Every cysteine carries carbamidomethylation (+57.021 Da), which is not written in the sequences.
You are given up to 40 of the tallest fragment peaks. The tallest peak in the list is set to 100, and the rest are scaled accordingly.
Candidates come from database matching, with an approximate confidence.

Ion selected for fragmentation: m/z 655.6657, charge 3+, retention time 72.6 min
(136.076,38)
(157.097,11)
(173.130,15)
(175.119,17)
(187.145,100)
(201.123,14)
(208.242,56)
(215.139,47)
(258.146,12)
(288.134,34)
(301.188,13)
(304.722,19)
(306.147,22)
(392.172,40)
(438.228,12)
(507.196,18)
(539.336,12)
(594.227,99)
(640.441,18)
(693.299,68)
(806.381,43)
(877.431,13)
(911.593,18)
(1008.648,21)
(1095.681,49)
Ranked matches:
  GTFLVTQAAAQALVSN(deam)GCR - 90%
Mods: deamidation on N16; Chemical formula: C83H137N25O28S; Theoretical neutral mass: 1963.9786 Da; Precursor error: -1.7 ppm; Bonds covered: 8 of 18; Protein match: (3R)-3-hydroxyacyl-CoA dehydrogenase (HSD17B8, Q92506); Protein positions: 130-148; Protein's organism: Homo sapiens; Precursor neutral mass: 1963.975 Da
Identified fragments:
- 175.119: y1
- 392.172: y3
- 507.196: y4
- 594.227: y5
- 693.299: y6
- 806.381: y7
- 877.431: y8
- 306.147: b3
- 288.134: b3-H2O
- 173.130: internal VT-CO
- 201.123: internal VT

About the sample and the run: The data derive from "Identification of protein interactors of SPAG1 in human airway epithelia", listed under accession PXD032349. In terms of species, the sample is from Homo sapiens. Protease for the digest: trypsin. Spectra were recorded on Q Exactive HF using HCD fragmentation.